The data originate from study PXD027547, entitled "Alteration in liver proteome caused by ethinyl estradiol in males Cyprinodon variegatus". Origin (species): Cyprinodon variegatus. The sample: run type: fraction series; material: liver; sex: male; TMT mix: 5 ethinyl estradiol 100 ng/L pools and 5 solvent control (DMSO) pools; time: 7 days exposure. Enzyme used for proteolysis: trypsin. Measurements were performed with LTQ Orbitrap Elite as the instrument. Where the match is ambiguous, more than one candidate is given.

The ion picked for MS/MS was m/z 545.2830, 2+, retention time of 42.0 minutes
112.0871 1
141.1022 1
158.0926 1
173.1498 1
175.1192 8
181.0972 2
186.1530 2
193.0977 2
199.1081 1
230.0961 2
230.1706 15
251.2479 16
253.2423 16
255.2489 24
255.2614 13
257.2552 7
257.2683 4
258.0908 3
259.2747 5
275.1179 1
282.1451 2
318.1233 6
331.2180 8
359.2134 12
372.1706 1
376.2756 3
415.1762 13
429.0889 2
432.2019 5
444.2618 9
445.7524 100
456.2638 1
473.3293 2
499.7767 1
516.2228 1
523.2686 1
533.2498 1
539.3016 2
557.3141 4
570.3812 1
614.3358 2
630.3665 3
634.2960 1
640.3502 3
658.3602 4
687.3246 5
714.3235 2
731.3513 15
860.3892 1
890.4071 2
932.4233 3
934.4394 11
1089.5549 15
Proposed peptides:
* [TMT6plex]-EPTTPC[Carbamidomethyl]R (near certain, 99%)
PTMs: a TMT 6/10/11-plex tag on the N-terminus and carbamidomethylation on C6
Calculated mass: 1088.5487 Da
Explained intensity: 33%
Cleavages seen: 5 of 6
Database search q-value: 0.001
Taxon: Cyprinodon variegatus
Measured neutral mass: 1088.551 Da
Order not shown by the fragments: P5-C6
Labelled peaks:
imm. R-NH3 112.09
y1-NH3 158.09
y1 175.12
intact tag 230.17
y2-NH3 318.12
a1 331.22
b1 359.21
y3-NH3 415.18
y3 432.20
b2 456.26
y4-NH3 516.22
y4 533.25
b3-H2O 539.30
b3 557.31
a4 630.37
y5 634.30
b4-H2O 640.35
b4 658.36
y6-NH3 714.32
y6 731.35
precursor 1089.55